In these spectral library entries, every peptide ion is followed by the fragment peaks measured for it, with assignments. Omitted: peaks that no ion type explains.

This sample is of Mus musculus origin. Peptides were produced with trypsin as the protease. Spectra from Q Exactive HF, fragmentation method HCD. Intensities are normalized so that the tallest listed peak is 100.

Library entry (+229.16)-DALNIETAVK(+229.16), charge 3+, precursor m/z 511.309
102.055 [13] imm(E),
145.097 [5] int. TA-28,
173.092 [3] int. TA,
185.128 [4] int. AL,
230.170 [46] cleaved tag,
243.134 [3] int. IE,
345.197 [8] b1,
376.276 [54] y1,
388.239 [5] a2,
416.234 [33] b2,
475.344 [38] y2,
501.323 [5] a3,
529.319 [41] b3,
546.381 [17] y3,
615.366 [11] a4,
643.361 [100] b4,
647.429 [23] y4,
728.451 [6] a5,
756.446 [12] b5,
758.461 [5] y5-18,
776.470 [3] y5,
867.470 [5] b6-18,
885.488 [4] b6
Probability: 0.99

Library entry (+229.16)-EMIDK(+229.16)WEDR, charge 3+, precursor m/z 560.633
102.055 [8] imm(E),
112.087 [11] imm(R-17),
157.108 [4] y1-18,
158.092 [16] y1-17,
159.092 [17] imm(W),
175.119 [100] y1,
230.170 [97] cleaved tag,
273.119 [9] y2-17,
290.146 [34] y2,
331.217 [12] a1,
359.212 [22] b1,
481.766 [21] y5(2+),
490.253 [20] b2,
538.315 [15] b5(2+),
603.337 [10] b3,
605.268 [7] y4,
718.362 [30] b4,
753.387 [5] b8(2+),
788.413 [6] int. DK(+229.16)WE
Probability: 0.99

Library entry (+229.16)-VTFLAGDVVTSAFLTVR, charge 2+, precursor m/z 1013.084
120.081 [15] imm(F),
158.092 [9] y1-17,
175.119 [52] y1,
230.170 [100] cleaved tag,
244.093 [78] int. AGD,
301.244 [40] a1,
329.238 [49] b1,
357.177 [10] int. LAGD,
430.286 [41] b2,
549.360 [16] a3,
559.345 [8] b3-18,
577.355 [41] b3,
690.439 [28] b4,
761.476 [12] b5,
933.525 [37] b7,
1032.593 [15] b8,
1092.642 [32] y10,
1264.691 [15] y12,
1335.728 [21] y13,
1448.812 [10] y14,
1696.931 [12] y16
Probability: 0.99

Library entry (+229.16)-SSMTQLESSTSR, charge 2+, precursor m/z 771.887
101.071 [22] imm(Q),
102.055 [12] imm(E),
112.087 [14] imm(R-17),
158.092 [26] y1-17,
175.119 [87] y1,
230.170 [100] cleaved tag,
245.124 [18] y2-17,
289.207 [11] a1,
317.202 [24] b1,
346.172 [11] y3-17,
363.198 [10] y3,
404.234 [27] b2,
450.231 [10] y4,
507.280 [19] a3,
535.276 [29] b3,
537.262 [41] y5,
636.322 [28] b4,
666.305 [16] y6,
763.378 [14] precursor-17(2+),
764.381 [68] b5,
779.388 [19] y7,
877.465 [34] b6,
907.446 [16] y8,
1006.507 [34] b7,
1008.494 [10] y9,
1093.540 [10] b8,
1226.565 [20] y11
Probability: 0.99